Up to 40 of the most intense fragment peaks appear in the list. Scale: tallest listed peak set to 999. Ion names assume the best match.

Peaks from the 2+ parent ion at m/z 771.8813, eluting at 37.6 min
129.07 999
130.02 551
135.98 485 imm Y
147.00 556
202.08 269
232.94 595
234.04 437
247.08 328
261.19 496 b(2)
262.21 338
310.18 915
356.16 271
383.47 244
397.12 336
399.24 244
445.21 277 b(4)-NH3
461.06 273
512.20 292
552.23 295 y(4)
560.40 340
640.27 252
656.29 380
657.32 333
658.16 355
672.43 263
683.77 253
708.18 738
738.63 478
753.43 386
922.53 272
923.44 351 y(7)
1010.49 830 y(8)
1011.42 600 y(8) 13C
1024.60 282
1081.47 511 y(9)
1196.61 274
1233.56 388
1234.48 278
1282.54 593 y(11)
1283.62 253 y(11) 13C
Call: FLSNASENQTYLR
Est. probability: 90%
Chemical formula: C67H103N19O23
Precursor error: +0.4 ppm
Explained intensity: 28%
Bond coverage: 5 of 12
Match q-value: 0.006
Observed mass: 1541.748 Da
Residues the ladder does not order: F1-L2, S3-N4, E7-Q9, T10-R13

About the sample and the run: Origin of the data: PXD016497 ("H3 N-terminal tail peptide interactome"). Species: Xenopus laevis. Sample details: material: egg extract; extract: biotinylated H3.3 N-terminal tail peptide pull-down, streptavidin beads. Proteolysis: trypsin. Fragmentation was carried out by HCD, with Orbitrap Fusion as the instrument. MS2 resolution: low (0.5 m/z tolerance).